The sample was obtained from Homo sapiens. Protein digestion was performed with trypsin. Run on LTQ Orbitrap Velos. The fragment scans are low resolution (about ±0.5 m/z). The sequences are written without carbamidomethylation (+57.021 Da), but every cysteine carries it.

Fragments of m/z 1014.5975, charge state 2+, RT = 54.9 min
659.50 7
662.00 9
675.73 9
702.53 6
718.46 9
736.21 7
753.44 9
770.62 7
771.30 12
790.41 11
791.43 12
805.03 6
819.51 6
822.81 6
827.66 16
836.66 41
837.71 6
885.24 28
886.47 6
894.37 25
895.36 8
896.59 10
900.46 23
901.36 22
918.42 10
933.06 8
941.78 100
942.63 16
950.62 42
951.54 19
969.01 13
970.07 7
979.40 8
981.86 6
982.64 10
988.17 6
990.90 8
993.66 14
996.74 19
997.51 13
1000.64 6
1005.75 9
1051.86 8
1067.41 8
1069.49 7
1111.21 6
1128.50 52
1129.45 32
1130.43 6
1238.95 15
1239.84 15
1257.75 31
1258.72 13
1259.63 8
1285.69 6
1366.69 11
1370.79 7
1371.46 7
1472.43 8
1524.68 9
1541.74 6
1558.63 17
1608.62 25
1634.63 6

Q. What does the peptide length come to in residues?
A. 17 amino acid residues.

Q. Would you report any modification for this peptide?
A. No, nothing to report.

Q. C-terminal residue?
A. K, lysine.

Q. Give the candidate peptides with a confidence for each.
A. LKDISTLEPLKKLECLK - confident

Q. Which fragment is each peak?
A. 790.41 is y(6); 918.42 is y(7); 1128.50 is y(9); 1257.75 is y(10); 1370.79 is y(11); 1558.63 is y(13); 836.66 is y(14)++; 771.30 is b(7); 900.46 is b(8); 1366.69 is b(12); 941.78 is b(16)++; 1541.74 is y(13)-NH3; 753.44 is b(7)-H2O; 979.40 is b(9)-H2O; 885.24 is b(15)++ or y(15)-H2O++; 1005.75 is parent-H2O++; 1129.45 is y(9) isotope; 1258.72 is y(10) isotope

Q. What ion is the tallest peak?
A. The ion b(16)++ gives the peak at m/z 941.78; it corresponds to the first 16 residues (LKDISTLEPLKKLECL), charge 2+.

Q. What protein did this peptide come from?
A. Acidic leucine-rich nuclear phosphoprotein 32 family member B (ANP32B, Q92688), residues 100 to 116.

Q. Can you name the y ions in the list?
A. y6, y7, y9, y10, y11, y13 and y14.